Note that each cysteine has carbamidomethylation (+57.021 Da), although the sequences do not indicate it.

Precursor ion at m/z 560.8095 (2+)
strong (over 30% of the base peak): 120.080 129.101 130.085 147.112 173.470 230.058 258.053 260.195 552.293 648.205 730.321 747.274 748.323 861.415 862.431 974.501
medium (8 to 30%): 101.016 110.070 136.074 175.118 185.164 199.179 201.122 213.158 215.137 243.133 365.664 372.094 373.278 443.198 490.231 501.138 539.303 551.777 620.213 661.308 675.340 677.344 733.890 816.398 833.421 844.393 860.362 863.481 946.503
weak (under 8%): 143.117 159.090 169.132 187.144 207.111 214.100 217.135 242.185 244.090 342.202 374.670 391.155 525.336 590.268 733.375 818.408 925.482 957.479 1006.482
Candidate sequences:
1) [Carbamyl]-RQDFASLIK [60%]
2) none of these [40%]
Precursor neutral mass: 1119.604 Da
Peak identities: 120.080 -> imm F, 129.101 -> y1-H2O, 130.085 -> y1-NH3, 147.112 -> y1, 201.122 -> int(SL), 242.185 -> y2-H2O, 244.090 -> int(QD), 260.195 -> y2, 365.664 -> b6-H2O^2, 373.278 -> y3, 374.670 -> b6^2, 443.198 -> b3, 552.293 -> precursor-NH3^2, 590.268 -> b4, 661.308 -> b5, 730.321 -> b6-H2O, 748.323 -> b6, 833.421 -> a7, 844.393 -> b7-NH3, 861.415 -> b7, 946.503 -> a8, 957.479 -> b8-NH3, 974.501 -> b8

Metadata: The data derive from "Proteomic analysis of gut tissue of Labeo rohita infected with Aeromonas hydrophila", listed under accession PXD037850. Sample: Labeo rohita. Experimental condition: material: intestine tissue; treatment: vehicle (PBS injection); time: 48 hours post infection. Enzymatic digestion was performed using trypsin. Spectra from Orbitrap Fusion, fragmentation method HCD.